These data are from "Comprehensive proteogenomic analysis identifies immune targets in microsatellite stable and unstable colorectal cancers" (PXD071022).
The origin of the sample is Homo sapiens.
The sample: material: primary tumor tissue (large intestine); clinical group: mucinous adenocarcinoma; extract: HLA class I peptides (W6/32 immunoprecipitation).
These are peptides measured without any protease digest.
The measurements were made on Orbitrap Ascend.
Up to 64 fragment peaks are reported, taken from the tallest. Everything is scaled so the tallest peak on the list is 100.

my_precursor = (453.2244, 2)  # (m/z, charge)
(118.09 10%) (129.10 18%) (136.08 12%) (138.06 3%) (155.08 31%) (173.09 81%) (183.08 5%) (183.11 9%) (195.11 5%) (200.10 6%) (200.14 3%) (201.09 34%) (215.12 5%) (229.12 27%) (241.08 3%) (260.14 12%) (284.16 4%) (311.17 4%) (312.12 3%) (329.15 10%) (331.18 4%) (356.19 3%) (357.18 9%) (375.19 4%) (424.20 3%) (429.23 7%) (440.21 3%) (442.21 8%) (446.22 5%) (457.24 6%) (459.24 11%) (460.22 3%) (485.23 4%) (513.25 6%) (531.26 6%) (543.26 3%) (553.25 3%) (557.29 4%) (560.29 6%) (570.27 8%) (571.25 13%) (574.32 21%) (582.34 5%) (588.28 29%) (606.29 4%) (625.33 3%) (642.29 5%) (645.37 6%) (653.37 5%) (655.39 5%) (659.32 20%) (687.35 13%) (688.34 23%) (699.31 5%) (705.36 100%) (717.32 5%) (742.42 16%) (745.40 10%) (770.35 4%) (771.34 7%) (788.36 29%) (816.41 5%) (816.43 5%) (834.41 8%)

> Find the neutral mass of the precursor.
904.434 Da [(m/z − 1.00728) × 2].

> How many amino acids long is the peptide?
8 residues in total.

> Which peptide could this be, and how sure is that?
* AEMKAQEV, 99%

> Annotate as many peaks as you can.
ion	m/z
y1	118.09
y3	375.19
y4	446.22
y5	574.32
y6	705.36
y7	834.41
b2	201.09
b4	460.22
b5	531.26
b6	659.32
b7	788.36
y2-H2O	229.12
y3-H2O	357.18
y5-NH3	557.29
y6-H2O	687.35
y6-NH3	688.34
b2-H2O	183.08
b4-H2O	442.21
b5-H2O	513.25
b6-NH3	642.29
b7-H2O	770.35
b7-NH3	771.34
a2	173.09
AQ internal	200.10
KA internal	200.14
MK internal	260.14
AQE internal	329.15
MKA internal	331.18
KAQE internal	457.24
MKAQ internal	459.24

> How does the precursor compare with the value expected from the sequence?
m/z (calc) = 453.2235; error = +2.0 ppm.

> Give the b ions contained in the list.
b2, b4, b5, b6 and b7.

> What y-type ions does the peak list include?
y1, y3, y4, y5, y6 and y7.